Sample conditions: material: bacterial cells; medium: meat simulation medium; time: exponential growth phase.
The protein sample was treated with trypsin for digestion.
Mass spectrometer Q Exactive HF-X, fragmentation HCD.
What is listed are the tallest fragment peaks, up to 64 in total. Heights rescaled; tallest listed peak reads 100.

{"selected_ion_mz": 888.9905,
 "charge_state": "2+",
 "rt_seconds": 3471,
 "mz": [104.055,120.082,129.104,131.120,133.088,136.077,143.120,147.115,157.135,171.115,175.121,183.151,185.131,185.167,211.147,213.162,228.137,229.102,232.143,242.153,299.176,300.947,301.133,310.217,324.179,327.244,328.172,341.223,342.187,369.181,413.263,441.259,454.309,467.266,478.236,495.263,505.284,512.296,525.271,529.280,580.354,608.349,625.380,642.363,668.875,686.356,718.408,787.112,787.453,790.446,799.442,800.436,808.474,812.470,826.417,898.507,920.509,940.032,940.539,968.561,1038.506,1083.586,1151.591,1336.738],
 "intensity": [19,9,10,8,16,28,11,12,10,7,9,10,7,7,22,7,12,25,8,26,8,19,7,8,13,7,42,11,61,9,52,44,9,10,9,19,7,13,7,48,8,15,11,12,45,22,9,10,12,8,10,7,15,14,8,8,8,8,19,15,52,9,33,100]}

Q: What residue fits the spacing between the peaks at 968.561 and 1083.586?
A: They sit 115.025 apart, and that matches aspartate (D) (residue mass 115.027).

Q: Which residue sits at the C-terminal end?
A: Lysine, K.

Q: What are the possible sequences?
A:
#1 LPMVPGVDGVGLLPNGNK (prob. 90%)

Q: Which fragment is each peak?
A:
| m/z | ion |
|---|---|
| 147.115 | y1 |
| 529.280 | y5 |
| 642.363 | y6 |
| 812.470 | y8 |
| 968.561 | y10 |
| 1083.586 | y11 |
| 1336.738 | y14 |
| 668.875 | y14(2+) |
| 718.408 | y15(2+) |
| 211.147 | b2 |
| 342.187 | b3 |
| 441.259 | b4 |
| 129.104 | y1-H2O |
| 324.179 | b3-H2O |
| 183.151 | a2 |
| 413.263 | a4 |
| 328.172 | int. PMV |
| 369.181 | int. PGVD |
| 525.271 | int. PGVDGV |
| 104.055 | immonium M |

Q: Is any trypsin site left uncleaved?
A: Missed sites: 0.

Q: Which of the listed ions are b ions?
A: b2, b3 and b4.

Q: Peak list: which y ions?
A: y1, y5, y6, y8, y10, y11, y14 and y15.